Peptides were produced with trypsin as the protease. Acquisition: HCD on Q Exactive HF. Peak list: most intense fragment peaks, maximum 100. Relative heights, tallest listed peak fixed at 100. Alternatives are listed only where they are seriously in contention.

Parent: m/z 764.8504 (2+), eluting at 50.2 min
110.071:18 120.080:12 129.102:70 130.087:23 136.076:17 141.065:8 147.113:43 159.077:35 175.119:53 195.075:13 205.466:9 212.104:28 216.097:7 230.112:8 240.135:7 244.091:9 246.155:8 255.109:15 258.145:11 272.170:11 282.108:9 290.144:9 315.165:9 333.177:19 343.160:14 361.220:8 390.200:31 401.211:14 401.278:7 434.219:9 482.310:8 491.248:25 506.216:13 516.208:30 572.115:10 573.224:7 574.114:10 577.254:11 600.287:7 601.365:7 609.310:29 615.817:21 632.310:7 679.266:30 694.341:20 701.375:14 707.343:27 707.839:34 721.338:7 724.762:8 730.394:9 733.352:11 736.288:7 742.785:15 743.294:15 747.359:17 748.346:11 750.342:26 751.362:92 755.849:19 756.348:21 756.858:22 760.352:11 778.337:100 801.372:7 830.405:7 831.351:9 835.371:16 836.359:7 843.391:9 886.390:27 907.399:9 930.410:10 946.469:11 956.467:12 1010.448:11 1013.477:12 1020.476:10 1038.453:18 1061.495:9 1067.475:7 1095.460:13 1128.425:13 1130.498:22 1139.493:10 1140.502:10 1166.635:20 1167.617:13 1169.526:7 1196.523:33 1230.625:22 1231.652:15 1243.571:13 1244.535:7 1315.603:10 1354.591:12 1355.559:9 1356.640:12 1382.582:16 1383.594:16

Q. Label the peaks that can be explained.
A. 147.113 is y1, 333.177 is y2, 390.200 is y3, 491.248 is y4, 751.362 is y6, 1013.477 is y8, 707.343 is y11 2+, 516.208 is b4, 679.266 is b5, 778.337 is b6, 1038.453 is b8, 1139.493 is b9, 1196.523 is b10, 1382.582 is b11, 129.102 is y1-H2O, 130.087 is y1-NH3, 315.165 is y2-H2O, 733.352 is y6-H2O, 255.109 is b2-NH3, 750.342 is a6, 1354.591 is a11, 755.849 is precursor-H2O 2+, 756.348 is precursor-NH3 2+, 136.076 is Imm-Y, 707.839 is y11 2+ isotope, 1140.502 is b9 isotope, 1383.594 is b11 isotope

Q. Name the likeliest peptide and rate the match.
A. DREDYVPYTGE[+57.0215]K
Match probability: 90%
Could also be: none close

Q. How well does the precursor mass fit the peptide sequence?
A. The calculated m/z comes out at 764.8494, for an error of +1.4 ppm.

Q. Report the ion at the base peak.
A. m/z 778.337, ion b6, the first 6 residues (DREDYV), charge 1+.